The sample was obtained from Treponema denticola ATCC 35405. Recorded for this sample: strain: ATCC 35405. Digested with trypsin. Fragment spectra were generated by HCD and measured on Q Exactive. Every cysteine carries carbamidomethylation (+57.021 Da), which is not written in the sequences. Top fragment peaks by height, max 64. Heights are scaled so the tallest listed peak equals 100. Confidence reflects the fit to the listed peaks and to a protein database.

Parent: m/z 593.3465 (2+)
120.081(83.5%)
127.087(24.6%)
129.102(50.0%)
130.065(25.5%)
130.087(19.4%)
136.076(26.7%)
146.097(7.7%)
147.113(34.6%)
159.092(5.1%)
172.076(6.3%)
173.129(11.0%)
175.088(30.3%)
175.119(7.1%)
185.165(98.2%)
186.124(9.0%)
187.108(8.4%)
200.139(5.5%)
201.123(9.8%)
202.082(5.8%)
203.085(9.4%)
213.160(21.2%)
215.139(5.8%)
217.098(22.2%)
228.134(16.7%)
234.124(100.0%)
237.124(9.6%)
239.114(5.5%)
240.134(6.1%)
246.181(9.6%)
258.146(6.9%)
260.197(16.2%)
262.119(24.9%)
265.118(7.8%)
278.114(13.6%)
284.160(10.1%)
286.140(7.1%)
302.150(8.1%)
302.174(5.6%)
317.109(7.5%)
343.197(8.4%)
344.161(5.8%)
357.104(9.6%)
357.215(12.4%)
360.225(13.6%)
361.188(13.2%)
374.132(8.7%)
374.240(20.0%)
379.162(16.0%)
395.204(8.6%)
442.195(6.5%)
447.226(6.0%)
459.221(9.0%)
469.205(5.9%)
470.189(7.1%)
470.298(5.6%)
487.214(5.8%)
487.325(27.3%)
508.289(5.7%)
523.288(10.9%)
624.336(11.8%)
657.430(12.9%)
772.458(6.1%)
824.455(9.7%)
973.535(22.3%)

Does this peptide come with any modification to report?
None to report.

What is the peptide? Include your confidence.
IVSNDGILNLK [confident]

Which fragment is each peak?
129.10 [y1-H2O] | 130.09 [y1-NH3] | 147.11 [y1] | 185.17 [a2] | 213.16 [b2] | 260.20 [y2] | 286.14 [internal DGI] | 317.11 [internal SND] | 357.22 [y3-NH3] | 374.13 [internal SNDG] | 374.24 [y3] | 470.30 [y4-NH3] | 487.33 [y4] | 657.43 [y6] | 772.46 [y7] | 973.54 [y9]